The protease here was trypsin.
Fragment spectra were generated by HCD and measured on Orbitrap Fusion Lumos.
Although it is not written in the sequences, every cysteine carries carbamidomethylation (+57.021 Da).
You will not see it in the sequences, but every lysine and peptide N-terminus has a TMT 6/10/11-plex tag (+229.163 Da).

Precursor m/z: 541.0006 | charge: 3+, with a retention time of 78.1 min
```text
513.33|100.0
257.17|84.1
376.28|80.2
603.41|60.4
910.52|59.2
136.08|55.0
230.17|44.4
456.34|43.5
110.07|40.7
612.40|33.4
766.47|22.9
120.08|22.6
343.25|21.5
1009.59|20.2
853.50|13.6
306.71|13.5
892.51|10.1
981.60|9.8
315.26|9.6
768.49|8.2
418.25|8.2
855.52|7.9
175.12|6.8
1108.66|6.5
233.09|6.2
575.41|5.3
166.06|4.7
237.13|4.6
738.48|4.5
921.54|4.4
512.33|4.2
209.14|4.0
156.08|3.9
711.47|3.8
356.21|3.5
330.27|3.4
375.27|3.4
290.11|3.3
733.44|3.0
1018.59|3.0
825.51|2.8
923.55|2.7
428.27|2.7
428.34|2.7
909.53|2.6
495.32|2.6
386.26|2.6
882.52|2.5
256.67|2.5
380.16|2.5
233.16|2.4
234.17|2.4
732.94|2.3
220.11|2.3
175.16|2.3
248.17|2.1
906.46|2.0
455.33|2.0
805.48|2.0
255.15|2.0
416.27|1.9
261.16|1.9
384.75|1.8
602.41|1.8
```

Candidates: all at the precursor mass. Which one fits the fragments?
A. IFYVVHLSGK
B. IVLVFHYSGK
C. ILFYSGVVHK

Candidate C, ILFYSGVVHK. b and y ions that find a matching peak: 2 for A, 2 for B and 19 for C.

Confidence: confident, 99%
Peak labels:
- 376.28: y1
- 513.33: y2
- 257.17: y2²⁺
- 612.40: y3
- 306.71: y3²⁺
- 711.47: y4
- 768.49: y5
- 384.75: y5²⁺
- 855.52: y6
- 428.27: y6²⁺
- 1018.59: y7
- 343.25: b1
- 456.34: b2
- 603.41: b3
- 766.47: b4
- 853.50: b5
- 910.52: b6
- 1009.59: b7
- 1108.66: b8
- 495.32: y2-H2O
- 892.51: b6-H2O
- 315.26: a1
- 428.34: a2
- 575.41: a3
- 738.48: a4
- 825.51: a5
- 882.52: a6
- 981.60: a7
- 209.14: int(VH-CO)
- 233.16: int(LF-CO)
- 237.13: int(VH)
- 261.16: int(LF)
- 110.07: imm. H
- 120.08: imm. F
- 136.08: imm. Y
- 230.17: cleaved tag